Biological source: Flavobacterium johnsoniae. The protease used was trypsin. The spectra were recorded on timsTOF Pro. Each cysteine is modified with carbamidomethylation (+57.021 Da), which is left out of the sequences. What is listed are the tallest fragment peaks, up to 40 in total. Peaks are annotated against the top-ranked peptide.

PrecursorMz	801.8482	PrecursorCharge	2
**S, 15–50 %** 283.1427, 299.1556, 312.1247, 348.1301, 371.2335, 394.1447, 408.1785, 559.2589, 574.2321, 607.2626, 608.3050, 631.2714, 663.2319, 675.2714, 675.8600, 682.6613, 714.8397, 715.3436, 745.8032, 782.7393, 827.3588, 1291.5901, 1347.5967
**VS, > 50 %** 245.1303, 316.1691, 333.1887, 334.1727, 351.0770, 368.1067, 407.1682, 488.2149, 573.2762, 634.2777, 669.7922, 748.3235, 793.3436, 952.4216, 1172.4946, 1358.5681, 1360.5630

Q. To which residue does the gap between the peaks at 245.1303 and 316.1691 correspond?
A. Observed difference: 71.0388. Matching residue: alanine (A). Residue mass: 71.0371.

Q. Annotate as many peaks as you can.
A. y2 at 333.19 | y5 at 634.28 | y7 at 748.32 | y9 at 952.42 | y11 at 1172.49 | y13 at 1358.57 | b2 at 245.13 | b3 at 316.17 | b5 at 488.21 | precursor-NH3²⁺ at 793.34

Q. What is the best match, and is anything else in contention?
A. LMADGYGFGGEGDWK, 99%

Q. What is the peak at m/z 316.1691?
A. m/z: 316.1691 | Ion: b3 | Description: the first 3 residues (LMA), charge 1+

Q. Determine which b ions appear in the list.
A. b2, b3 and b5.